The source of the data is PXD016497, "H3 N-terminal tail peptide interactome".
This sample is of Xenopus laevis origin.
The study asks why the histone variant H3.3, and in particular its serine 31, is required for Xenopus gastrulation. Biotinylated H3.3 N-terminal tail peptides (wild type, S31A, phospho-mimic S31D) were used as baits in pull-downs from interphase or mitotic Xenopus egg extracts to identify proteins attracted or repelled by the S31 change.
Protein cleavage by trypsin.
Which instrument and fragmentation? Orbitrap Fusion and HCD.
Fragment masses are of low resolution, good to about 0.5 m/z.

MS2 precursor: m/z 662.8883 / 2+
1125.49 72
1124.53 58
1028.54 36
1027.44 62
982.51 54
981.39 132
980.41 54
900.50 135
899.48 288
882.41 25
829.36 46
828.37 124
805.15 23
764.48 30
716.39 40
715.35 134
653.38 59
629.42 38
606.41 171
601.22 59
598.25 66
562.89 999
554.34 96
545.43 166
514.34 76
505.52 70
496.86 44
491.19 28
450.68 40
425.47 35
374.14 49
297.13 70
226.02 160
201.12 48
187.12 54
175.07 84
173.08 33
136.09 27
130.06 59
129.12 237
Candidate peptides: {"LSPQALNNIAKR": 0.99}
Modified residues: none
Formula: C57H101N19O17
Monoisotopic mass: 1323.7623 Da
Share of listed intensity explained: 60%
Backbone bonds with an ion: 9 of 11
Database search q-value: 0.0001
Observed mass: 1323.762 Da
Matched peaks:
1125.49 72 n/a
1124.53 58 y10
1028.54 36 y9 isotope
1027.44 62 y9
982.51 54 n/a
981.39 132 n/a
980.41 54 n/a
900.50 135 y8 isotope
899.48 288 y8
882.41 25 y8-NH3
829.36 46 y7 isotope
828.37 124 y7
805.15 23 n/a
764.48 30 n/a
716.39 40 y6 isotope
715.35 134 y6
653.38 59 n/a
629.42 38 n/a
606.41 171 y11^2+
601.22 59 y5
598.25 66 n/a
562.89 999 y10^2+
554.34 96 n/a
545.43 166 n/a
514.34 76 y9^2+
505.52 70 n/a
496.86 44 n/a
491.19 28 n/a
450.68 40 n/a
425.47 35 n/a
374.14 49 y3
297.13 70 n/a
226.02 160 n/a
201.12 48 b2
187.12 54 n/a
175.07 84 y1
173.08 33 a2
136.09 27 n/a
130.06 59 n/a
129.12 237 n/a